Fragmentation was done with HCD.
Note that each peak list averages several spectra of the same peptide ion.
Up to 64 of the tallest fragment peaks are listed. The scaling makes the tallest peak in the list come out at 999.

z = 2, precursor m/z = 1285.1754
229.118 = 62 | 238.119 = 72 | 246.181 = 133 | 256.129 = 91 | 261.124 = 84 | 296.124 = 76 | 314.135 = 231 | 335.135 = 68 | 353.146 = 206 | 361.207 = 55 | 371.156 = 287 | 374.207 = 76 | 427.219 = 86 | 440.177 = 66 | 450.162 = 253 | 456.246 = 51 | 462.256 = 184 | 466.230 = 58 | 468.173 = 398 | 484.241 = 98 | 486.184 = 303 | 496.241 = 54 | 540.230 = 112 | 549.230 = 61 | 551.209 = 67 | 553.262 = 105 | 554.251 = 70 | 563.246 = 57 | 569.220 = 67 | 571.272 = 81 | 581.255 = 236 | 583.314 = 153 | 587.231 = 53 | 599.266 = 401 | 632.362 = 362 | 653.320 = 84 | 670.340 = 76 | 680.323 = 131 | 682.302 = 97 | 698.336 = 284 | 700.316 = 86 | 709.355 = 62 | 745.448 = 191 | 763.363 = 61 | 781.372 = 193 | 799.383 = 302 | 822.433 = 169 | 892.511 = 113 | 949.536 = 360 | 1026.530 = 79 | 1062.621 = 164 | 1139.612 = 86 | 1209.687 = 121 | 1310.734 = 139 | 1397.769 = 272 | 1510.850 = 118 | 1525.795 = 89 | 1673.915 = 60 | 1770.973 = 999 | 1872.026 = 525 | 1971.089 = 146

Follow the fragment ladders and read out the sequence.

The precursor's neutral mass is 2568.336 Da, given m/z 1285.1754 and charge 2+.

Here is the y series, read from the C-terminus and starting from water plus a proton (19.018):
y2 246.181: +227.163 = tentatively K + V, order unknown
y3 361.207: +115.026 = D
y4 462.256: +101.049 = T
y6 632.362: +170.106 = tentatively A + V, or G + L/I, order unknown
y7 745.448: +113.086 = L/I
y8 892.511: +147.063 = F
y9 949.536: +57.025 = G
y10 1062.621: +113.085 = L/I
y11 1209.687: +147.066 = F
y12 1310.734: +101.047 = T
y13 1397.769: +87.035 = S
y14 1510.850: +113.081 = L/I
y15 1673.915: +163.065 = Y
y16 1770.973: +97.058 = P
y17 1872.026: +101.053 = T
y18 1971.089: +99.063 = V
Gap between the last y ion and the whole peptide (MH+): 598.25 = a gap of unknown composition

The b-ion series, read from the N-terminus, with a start of 1.007 (one proton):
b? 371.156: +370.149 = a gap of unknown composition
b? 486.184: +115.028 = D
b? 599.266: +113.082 = L/I
b? 698.336: +99.070 = V
b? 799.383: +101.047 = T

These singly charged ions give only part of the sequence: <370.149>DLVTPYLSTFLGFL<170.106>TD<227.163>. L is written for L/I.

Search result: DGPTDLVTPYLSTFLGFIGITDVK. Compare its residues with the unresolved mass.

Gap 370.149 -> DGPT (370.149)
Gap 170.106 -> GI (170.106)
Gap 227.163 -> VK (227.163)
Total: 2568.336 Da calculated, 2568.336 Da from the precursor.

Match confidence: 0.99
Annotated peaks: 246.181 y2, 361.207 y3, 462.256 y4, 632.362 y6, 745.448 y7, 892.511 y8, 949.536 y9, 1062.621 y10, 1209.687 y11, 1310.734 y12, 1397.769 y13, 1510.850 y14, 1673.915 y15, 1770.973 y16, 1872.026 y17, 1971.089 y18, 371.156 b4, 486.184 b5, 599.266 b6, 698.336 b7, 799.383 b8, 353.146 b4-H2O, 468.173 b5-H2O, 581.255 b6-H2O, 680.323 b7-H2O, 781.372 b8-H2O, 571.272 a6, 670.340 a7, 229.118 internal-DL, 238.119 internal-GPT-H2O, 256.129 internal-GPT, 261.124 internal-PY, 296.124 internal-PTD-H2O, 314.135 internal-PTD, 374.207 internal-PYL, 427.219 internal-PTDL, 709.355 internal-PYLSTF